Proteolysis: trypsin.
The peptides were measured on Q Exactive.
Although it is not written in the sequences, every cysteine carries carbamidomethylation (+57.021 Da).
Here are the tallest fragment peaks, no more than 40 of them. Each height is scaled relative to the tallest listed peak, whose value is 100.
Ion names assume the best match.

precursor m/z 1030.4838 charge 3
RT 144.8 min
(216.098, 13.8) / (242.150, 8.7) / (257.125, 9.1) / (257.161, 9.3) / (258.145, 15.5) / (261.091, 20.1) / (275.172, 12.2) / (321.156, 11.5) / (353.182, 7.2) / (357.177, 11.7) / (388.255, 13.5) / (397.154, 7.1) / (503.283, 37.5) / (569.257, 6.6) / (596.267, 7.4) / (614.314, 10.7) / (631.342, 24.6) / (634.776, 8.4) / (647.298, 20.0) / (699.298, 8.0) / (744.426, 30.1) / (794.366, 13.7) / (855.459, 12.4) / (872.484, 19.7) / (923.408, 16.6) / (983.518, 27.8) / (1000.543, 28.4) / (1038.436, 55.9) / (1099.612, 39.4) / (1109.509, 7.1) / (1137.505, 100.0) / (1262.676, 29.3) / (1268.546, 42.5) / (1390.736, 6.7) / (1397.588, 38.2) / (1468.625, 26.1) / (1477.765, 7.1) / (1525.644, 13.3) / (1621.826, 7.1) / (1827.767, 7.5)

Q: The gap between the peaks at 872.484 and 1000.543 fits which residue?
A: The match is glutamine (Q): gap 128.059, residue mass 128.059.

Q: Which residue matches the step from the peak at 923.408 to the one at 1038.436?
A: For a gap of 115.028, the match is aspartate (D), with residue mass 115.027.

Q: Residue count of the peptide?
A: The peptide is 27 residues long.

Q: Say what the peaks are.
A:
275.172	y2
388.255	y3
503.283	y4
631.342	y5
744.426	y6
872.484	y7
1000.543	y8
1099.612	y9
1262.676	y10
1390.736	y11
1477.765	y12
1621.826	y14
397.154	b4
647.298	b6
794.366	b7
923.408	b8
1038.436	b9
1137.505	b10
569.257	b10 2+
1268.546	b11
634.776	b11 2+
1397.588	b12
699.298	b12 2+
1468.625	b13
1525.644	b14
1827.767	b17
257.161	y2-H2O
258.145	y2-NH3
614.314	y5-NH3
855.459	y7-NH3
983.518	y8-NH3
1109.509	a10
216.098	int. SQ
242.150	int. QL
257.125	int. QQ
261.091	int. ME
357.177	int. LQD

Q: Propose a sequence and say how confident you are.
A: [-17.0265]-QPGMLHFEDVMEAGSSQYVQQLQDLQK
Confidence: 99%

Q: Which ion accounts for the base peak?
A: Peak m/z 1137.505 -> b10: the first 10 residues (QPGMLHFEDV), charge 1+.

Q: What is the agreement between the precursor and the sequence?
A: A theoretical m/z of 1030.4830 puts the error at +0.8 ppm.